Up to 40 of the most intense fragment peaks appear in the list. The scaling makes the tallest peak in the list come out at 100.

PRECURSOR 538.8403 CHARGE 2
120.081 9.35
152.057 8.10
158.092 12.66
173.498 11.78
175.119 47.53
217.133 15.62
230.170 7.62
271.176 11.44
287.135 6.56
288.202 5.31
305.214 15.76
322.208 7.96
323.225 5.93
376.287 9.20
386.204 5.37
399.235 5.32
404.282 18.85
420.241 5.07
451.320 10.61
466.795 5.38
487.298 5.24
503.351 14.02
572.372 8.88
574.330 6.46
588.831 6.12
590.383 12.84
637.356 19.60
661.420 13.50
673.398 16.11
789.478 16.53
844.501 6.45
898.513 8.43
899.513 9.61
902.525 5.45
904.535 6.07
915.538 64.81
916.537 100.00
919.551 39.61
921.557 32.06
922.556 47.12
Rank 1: [TMTpro]-VVSAQIR
Confidence in the match: 99%
Competing matches: none found
PTMs: a TMTpro tag on the N-terminus
Chemical formula: C41[13C]7H86N12[15N]2O13
Calculated mass: 1075.6674 Da
Share of listed intensity explained: 35%
Cleavages seen: 6 of 6
Organism: Rattus norvegicus
Annotated peaks: [(175.119, "y(1)"), (404.282, "b(1)"), (789.478, "b(5)"), (673.398, "y(6)"), (305.214, "whole tag"), (503.351, "b(2)"), (661.420, "b(4)"), (590.383, "b(3)"), (158.092, "y(1)-NH3"), (271.176, "y(2)-NH3"), (376.287, "a(1)"), (572.372, "b(3)-H2O"), (287.135, "SAQ internal"), (574.330, "y(5)"), (386.204, "VSAQ internal"), (399.235, "y(3)-NH3"), (288.202, "y(2)"), (487.298, "y(4)")]

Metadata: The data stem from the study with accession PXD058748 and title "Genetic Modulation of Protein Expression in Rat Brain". This one is from Rattus norvegicus. Sample details: material: whole brain. The proteins underwent trypsin digestion. Spectra were acquired by HCD fragmentation; the instrument was Orbitrap Fusion.